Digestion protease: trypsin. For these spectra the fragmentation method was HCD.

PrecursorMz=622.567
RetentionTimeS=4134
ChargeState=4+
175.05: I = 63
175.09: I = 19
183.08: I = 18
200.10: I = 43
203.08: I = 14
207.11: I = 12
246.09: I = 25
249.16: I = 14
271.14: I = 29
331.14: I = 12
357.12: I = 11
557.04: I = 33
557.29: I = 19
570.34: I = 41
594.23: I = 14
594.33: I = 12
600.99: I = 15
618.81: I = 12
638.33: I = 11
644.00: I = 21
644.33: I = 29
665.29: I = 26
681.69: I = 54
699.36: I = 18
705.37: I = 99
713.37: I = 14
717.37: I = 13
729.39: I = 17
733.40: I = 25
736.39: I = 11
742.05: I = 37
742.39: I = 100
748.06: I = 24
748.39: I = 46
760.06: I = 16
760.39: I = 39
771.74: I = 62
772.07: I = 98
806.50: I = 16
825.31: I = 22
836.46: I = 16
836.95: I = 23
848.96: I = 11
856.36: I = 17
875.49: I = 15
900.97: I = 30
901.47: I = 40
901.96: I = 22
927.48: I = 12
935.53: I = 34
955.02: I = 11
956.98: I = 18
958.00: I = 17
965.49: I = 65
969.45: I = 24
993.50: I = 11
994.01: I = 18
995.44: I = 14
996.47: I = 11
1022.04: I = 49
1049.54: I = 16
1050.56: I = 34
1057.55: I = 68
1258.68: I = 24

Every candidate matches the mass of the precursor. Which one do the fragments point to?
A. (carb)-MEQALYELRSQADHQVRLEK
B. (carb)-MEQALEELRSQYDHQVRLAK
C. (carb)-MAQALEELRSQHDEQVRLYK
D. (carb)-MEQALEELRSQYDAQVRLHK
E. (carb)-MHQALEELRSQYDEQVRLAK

C, that is, (carb)-MAQALEELRSQHDEQVRLYK.

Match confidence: 0.99
Identified fragments: 175.05 [b1], 246.09 [b2], 271.14 [int AQA], 357.12 [b3-NH3], 600.99 [y14+++], 644.00 [y15+++], 644.33 [y15+++ M+1], 681.69 [y16+++], 705.37 [y17+++], 748.06 [y18+++], 748.39 [y18+++ M+1], 771.74 [y19+++], 772.07 [y19+++ M+1], 806.50 [y6], 836.46 [y13++], 900.97 [y14++], 901.47 [y14++ M+1], 935.53 [y7], 956.98 [y15-NH3++], 965.49 [y15++], 1022.04 [y16++], 1050.56 [y8], 1057.55 [y17++]